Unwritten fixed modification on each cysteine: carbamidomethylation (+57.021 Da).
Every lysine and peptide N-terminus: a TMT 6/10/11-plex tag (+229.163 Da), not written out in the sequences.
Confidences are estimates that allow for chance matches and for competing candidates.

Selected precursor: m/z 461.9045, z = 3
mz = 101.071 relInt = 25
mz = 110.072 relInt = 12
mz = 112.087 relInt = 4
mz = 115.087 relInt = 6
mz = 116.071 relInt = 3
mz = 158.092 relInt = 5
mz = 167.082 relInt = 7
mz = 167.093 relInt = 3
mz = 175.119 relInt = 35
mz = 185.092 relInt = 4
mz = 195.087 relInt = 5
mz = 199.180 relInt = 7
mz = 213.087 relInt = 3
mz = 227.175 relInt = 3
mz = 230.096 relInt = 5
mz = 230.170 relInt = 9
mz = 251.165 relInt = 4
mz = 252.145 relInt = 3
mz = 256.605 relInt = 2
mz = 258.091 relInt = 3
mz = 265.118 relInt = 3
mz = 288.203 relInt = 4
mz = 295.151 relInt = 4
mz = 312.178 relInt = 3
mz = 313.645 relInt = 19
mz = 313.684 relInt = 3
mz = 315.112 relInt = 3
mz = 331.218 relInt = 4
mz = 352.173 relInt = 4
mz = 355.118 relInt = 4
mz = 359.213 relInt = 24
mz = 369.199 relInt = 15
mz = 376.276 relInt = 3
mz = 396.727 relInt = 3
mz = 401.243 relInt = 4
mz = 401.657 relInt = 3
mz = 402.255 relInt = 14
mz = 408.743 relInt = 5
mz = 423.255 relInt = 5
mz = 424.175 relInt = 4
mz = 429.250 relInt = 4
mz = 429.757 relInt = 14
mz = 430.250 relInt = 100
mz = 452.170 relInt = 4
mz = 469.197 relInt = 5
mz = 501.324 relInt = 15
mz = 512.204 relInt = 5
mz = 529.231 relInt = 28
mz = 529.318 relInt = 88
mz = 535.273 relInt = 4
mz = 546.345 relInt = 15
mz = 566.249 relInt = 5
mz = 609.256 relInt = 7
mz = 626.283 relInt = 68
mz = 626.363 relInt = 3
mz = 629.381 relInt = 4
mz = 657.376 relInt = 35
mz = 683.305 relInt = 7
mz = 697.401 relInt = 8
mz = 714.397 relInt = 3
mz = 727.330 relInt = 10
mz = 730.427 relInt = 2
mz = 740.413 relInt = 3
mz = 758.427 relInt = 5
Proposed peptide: EAVQTPCGHR (near certain, 99%)
Formula: C54[13C]4H95N18[15N]O18S; Error: -0.8 ppm; Share of listed intensity explained: 80%; Backbone bonds with an ion: 9 of 9; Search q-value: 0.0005; From protein: TNF receptor-associated factor 6 (Traf6, B5DF45); Order not shown by the fragments: none
Peak labels:
ion	m/z
Imm-Q	101.071
Imm-H	110.072
Imm-R-17	112.087
y1-17	158.092
GH-28 internal	167.093
y1	175.119
GH internal	195.087
PC-28 internal	230.096
cleaved tag	230.170
y4-17(2+)	256.605
PC internal	258.091
y4(2+)	265.118
y2-17	295.151
y2	312.178
y5(2+)	313.645
PCG internal	315.112
a1	331.218
y3-17	352.173
CGH internal	355.118
b1	359.213
y3	369.199
a2	402.255
b2	430.250
PCGH internal	452.170
a3	501.324
y4-17	512.204
y4	529.231
b3	529.318
y5-17	609.256
y5	626.283
a4	629.381
b4	657.376
y6	727.330
a5	730.427
b5-18	740.413
b5	758.427

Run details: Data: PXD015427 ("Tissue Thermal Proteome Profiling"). Material from Rattus norvegicus was analysed. The digestion used trypsin. MS/MS on Q Exactive, fragmentation by HCD.